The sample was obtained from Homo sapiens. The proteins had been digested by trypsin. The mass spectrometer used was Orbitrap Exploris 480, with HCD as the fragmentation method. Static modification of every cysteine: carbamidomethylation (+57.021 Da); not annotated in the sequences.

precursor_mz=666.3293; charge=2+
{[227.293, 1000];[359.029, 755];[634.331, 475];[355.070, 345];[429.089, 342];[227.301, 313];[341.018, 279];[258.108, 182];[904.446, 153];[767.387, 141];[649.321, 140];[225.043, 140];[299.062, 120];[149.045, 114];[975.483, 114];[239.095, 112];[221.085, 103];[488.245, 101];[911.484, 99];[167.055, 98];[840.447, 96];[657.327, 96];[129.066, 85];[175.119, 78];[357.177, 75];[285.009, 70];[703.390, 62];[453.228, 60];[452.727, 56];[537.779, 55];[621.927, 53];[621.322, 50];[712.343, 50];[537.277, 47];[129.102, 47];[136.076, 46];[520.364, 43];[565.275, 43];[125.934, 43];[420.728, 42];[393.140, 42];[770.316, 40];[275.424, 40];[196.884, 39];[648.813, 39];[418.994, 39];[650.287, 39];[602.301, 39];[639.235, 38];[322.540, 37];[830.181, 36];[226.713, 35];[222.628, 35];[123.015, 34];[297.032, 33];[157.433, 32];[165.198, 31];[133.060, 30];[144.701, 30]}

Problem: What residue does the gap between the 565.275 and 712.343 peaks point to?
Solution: The step is 147.068; phenylalanine (F) has residue mass 147.068 and matches it.

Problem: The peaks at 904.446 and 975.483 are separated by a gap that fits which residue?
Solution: Between the peaks lies a gap of 71.037, matching alanine (A), for which the residue mass is 71.037.

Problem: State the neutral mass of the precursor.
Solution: A neutral mass of 1330.644 Da follows from (m/z − 1.00728) × 2.

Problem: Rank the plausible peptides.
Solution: GAEVAHFM[Oxidation]NALR
Confidence in the match: very strong
Other candidates: n/a

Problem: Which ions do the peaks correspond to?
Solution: y1 at 175.119, y6 at 767.387, y7 at 904.446, y7^2 at 452.727, y8 at 975.483, y8^2 at 488.245, y9^2 at 537.779, y10^2 at 602.301, b2 at 129.066, b3 at 258.108, b4 at 357.177, b6 at 565.275, b7 at 712.343, y6-CH4SO at 703.390, y7-CH4SO at 840.447, y7-CH4SO^2 at 420.728, y8-CH4SO at 911.484, a6 at 537.277, precursor-CH4SO^2 at 634.331, precursor-H2O^2 at 657.327, y7^2+i at 453.228

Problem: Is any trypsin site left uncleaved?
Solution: No missed sites.